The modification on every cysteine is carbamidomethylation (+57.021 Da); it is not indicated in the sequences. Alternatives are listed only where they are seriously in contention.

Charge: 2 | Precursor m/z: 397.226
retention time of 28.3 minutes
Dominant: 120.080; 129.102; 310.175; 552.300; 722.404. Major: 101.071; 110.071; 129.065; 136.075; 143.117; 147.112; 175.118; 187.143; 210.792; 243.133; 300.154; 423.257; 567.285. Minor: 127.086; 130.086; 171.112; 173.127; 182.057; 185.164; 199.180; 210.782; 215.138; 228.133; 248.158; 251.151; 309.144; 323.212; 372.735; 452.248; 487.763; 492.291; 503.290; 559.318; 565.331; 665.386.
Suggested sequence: AGLEIYK [firm]
Modifications: none; Molecular formula: C37H60N8O11; Calculated mass: 792.4382 Da; Explained intensity: 48%; Backbone bonds with an ion: 6 of 6; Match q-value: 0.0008; From protein: Phosphatidylinositol-binding clathrin assembly protein LAP-like (LOC116291322, A0A6P8HNZ9); Location: 230-236; Neutral mass: 792.437 Da
Interpreted peaks: 101.07 -> a2, 129.07 -> b2, 129.10 -> y1-H2O, 130.09 -> y1-NH3, 136.08 -> imm. Y, 147.11 -> y1, 300.15 -> internal-GLE, 310.18 -> y2, 423.26 -> y3, 552.30 -> y4, 665.39 -> y5, 722.40 -> y6

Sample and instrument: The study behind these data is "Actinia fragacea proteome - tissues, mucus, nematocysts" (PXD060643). The sample comes from Actinia fragacea. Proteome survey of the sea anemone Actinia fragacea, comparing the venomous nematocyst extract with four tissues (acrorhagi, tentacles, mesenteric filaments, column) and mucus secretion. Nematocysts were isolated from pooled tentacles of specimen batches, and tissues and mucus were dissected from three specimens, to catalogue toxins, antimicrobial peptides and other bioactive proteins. The digestion used trypsin. Analysis was carried out on Q Exactive HF.